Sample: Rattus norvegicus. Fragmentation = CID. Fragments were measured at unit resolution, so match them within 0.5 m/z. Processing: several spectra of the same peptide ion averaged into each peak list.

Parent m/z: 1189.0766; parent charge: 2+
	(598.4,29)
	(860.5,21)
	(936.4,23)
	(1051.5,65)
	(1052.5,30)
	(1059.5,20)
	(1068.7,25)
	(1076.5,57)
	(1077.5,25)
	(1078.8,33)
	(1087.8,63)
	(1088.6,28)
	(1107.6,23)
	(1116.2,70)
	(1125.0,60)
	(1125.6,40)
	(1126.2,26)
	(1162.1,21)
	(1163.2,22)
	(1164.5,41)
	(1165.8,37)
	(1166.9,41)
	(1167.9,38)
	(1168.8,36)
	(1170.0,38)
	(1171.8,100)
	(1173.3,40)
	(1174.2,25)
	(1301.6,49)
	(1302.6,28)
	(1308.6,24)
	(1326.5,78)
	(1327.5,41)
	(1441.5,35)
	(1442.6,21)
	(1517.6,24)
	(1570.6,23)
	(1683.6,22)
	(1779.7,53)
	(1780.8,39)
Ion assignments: 1326.5 is y(11)+, 1116.2 is b(19)++ or y(19)-H2O++, 1051.5 is b(9)+, 1125.0 is y(19)++, 1076.5 is y(9)+, 1779.7 is b(15)+, 1301.6 is b(11)+, 1327.5 is y(11)+ 13C, 1164.5 is b(10)+, 1780.8 is b(15)+ 13C, 1441.5 is y(12)+, 1052.5 is b(9)+ 13C, 598.4 is y(10)-H2O++ or y(5)+, 1302.6 is b(11)+ 13C, 1077.5 is y(9)+ 13C, 1068.7 is y(18)++, 1308.6 is y(11)-H2O+, 1517.6 is b(13)+, 1570.6 is y(13)+, 936.4 is b(8)+, 1683.6 is y(14)+, 1442.6 is y(12)+ 13C, 860.5 is y(7)+, 1059.5 is y(18)-H2O++ or y(9)-NH3+
Candidate sequences:
* KLAFAYLEDLHSEFDEQHGK (prob. 0.99)
PTMs: none; Formula: C108H157N27O34; Intensity explained: 60%; Cleavages seen: 10 of 19; Species: Rattus norvegicus; Order taken from the database: A3-Y6, S12-E13, F14-D15, E16-K20